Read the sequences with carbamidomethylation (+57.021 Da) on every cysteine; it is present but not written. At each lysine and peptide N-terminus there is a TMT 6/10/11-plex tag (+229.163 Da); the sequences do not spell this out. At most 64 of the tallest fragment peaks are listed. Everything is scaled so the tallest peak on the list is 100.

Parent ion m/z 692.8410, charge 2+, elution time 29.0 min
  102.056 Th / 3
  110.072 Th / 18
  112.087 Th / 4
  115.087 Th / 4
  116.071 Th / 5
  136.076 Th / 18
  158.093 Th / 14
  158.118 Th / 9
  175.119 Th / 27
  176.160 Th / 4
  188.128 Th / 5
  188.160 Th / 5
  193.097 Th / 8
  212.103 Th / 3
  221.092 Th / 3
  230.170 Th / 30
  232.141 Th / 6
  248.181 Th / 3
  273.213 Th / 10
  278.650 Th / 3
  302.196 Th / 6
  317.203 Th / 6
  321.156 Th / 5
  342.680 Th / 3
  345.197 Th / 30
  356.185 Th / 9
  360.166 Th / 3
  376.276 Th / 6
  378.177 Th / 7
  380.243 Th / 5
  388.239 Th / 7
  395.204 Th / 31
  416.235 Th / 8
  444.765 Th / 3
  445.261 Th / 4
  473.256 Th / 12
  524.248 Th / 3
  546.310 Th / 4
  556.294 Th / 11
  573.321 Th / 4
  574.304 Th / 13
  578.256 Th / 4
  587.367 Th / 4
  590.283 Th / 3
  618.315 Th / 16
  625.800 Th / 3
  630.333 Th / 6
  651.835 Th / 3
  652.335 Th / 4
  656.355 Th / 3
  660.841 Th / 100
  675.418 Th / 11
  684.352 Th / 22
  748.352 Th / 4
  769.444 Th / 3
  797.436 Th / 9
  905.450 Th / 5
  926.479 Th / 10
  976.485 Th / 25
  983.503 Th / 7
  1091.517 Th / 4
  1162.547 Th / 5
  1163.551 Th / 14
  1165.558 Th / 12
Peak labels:
112.09	imm(R-NH3)
136.08	imm(Y)
158.09	y1-NH3
175.12	y1
230.17	tag ion
317.20	a1
321.16	y2-NH3
345.20	b1
378.18	y3-NH3
388.24	a2
395.20	y3
416.24	b2
445.26	a3
473.26	b3
524.25	y4
556.29	b4-CH4SO
660.84	p-CH4SO(2+)
684.35	b5-CH4SO
748.35	b5
797.44	b6-CH4SO
905.45	y8-CH4SO
926.48	b7-CH4SO
976.49	y9-CH4SO
983.50	b8-CH4SO
Peptide call: DAGM[Oxidation]QLQ[Deamidated]GYR
Confidence: 0.99
Chemical formula: C55[13C]4H94N15[15N]O20S
Calculated mass: 1383.6656 Da
Error: +1.4 ppm
Intensity explained: 63%
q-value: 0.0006
From protein: Aspartate aminotransferase, mitochondrial (Got2, P05202)
Neutral mass: 1383.667 Da
Order not fixed by the main ion series: M4-Q5, G8-Y9

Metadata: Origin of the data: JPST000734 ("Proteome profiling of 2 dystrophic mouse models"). Organism: Mus musculus. Conditions of this sample: strain: C57BL/6 background; material: tibialis anterior muscle; health: mixed: healthy and Duchenne muscular dystrophy models; time: 16 weeks of age; multiplexed genotypes: wild type, mdx, mdx52 (3 mice each); fraction: IEF fraction 31. Cleavage enzyme: trypsin. Note that the data were acquired on Q Exactive with HCD fragmentation.